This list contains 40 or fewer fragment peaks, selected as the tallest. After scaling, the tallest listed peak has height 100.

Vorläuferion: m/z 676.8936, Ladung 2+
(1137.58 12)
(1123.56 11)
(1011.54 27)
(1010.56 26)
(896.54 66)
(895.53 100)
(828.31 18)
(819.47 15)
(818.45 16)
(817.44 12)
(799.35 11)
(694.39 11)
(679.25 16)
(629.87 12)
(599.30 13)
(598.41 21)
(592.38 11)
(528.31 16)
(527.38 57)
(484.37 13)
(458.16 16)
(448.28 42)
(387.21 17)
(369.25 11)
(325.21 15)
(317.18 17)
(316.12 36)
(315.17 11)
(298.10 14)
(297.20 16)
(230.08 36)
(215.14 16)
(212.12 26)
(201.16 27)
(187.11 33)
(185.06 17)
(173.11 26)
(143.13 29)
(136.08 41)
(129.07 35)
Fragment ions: 317.18 = y3 +VAK, 527.38 = y5 +PL, 598.41 = y6 +A, 895.53 = y9 +PSL, 448.28 = y9++, 1010.56 = y10 +D, 1123.56 = y11 +L, 143.13 = b2 +AA, 230.08 = b3 +S, 458.16 = b5 +LD, 129.07 = y1-H2O, 201.16 = y2-NH3, 694.39 = y7-NH3, 212.12 = b3-H2O, 325.21 = b4-H2O, 315.17 = a4, 528.31 = y5 13C, 896.54 = y9 13C
Putative peptide: AASLDPSLAPLVAK
Reliability: near certain, 99%
Formula: C61H105N15O19
Calculated mass: 1351.7711 Da
Cleavages seen: 7 of 13
Species: Xenopus laevis
Stretches of unproven order: P6-L8, P10-L11, V12-K14

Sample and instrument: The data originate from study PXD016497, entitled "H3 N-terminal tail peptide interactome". Species sampled: Xenopus laevis. Recorded for this sample: material: egg extract; extract: biotinylated H3.3 N-terminal tail peptide pull-down, streptavidin beads. Proteins were proteolysed with trypsin. Data were collected with HCD fragmentation on Orbitrap Fusion. Fragment tolerance: 0.5 m/z.